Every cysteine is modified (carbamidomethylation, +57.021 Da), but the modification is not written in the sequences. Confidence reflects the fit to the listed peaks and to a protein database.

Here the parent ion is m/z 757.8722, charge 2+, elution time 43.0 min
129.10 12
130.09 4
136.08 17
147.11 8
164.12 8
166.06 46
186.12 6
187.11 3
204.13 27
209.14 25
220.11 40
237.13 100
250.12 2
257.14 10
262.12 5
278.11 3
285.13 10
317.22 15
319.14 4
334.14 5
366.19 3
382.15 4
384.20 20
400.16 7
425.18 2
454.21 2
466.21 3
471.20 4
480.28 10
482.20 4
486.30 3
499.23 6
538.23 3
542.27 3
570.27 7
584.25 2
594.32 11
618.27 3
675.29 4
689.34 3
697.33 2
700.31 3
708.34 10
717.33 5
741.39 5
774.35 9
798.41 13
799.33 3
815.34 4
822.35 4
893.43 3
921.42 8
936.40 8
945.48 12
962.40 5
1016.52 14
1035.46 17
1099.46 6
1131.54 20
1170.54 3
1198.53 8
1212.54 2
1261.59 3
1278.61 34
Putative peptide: VHFDAFGFNYLGK (near certain, 99%)
Modified residues: none
Calculated monoisotopic mass: 1513.7354 Da
Cleavages seen: 12 of 12
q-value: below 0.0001
From protein: AsmA family protein (Fjoh_1548, A5FJN3)
Residues: 177-189
Species: Flavobacterium johnsoniae
Peak assignments:
129.10 12 y1-H2O
130.09 4 y1-NH3
136.08 17 imm(Y)
147.11 8 y1
164.12 8 ?
166.06 46 ?
186.12 6 y2-H2O
187.11 3 y2-NH3
204.13 27 y2
209.14 25 a2
220.11 40 ?
237.13 100 b2
250.12 2 NY-CO internal
257.14 10 HF-CO internal
262.12 5 FN internal
278.11 3 NY internal
285.13 10 HF internal
317.22 15 y3
319.14 4 GFN internal
334.14 5 FDA internal
366.19 3 b3-H2O
382.15 4 ?
384.20 20 b3
400.16 7 HFD internal
425.18 2 FNY internal
454.21 2 ?
466.21 3 FGFN internal
471.20 4 HFDA internal
480.28 10 y4
482.20 4 GFNY internal
486.30 3 ?
499.23 6 b4
538.23 3 ?
542.27 3 a5
570.27 7 b5
584.25 2 ?
594.32 11 y5
618.27 3 ?
675.29 4 ?
689.34 3 a6
697.33 2 ?
700.31 3 ?
708.34 10 y12^2
717.33 5 b6
741.39 5 y6
774.35 9 b7
798.41 13 y7
799.33 3 ?
815.34 4 ?
822.35 4 ?
893.43 3 a8
921.42 8 b8
936.40 8 ?
945.48 12 y8
962.40 5 ?
1016.52 14 y9
1035.46 17 b9
1099.46 6 ?
1131.54 20 y10
1170.54 3 a10
1198.53 8 b10
1212.54 2 ?
1261.59 3 y11-NH3
1278.61 34 y11

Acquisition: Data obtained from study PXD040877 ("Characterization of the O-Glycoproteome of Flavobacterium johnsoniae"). The sample material stems from Flavobacterium johnsoniae UW101. Experimental condition: strain: UW101; extract: SDS-PAGE gel bands, trypsin digest. Peptides were produced with trypsin as the protease. Data were collected on Orbitrap Fusion Lumos.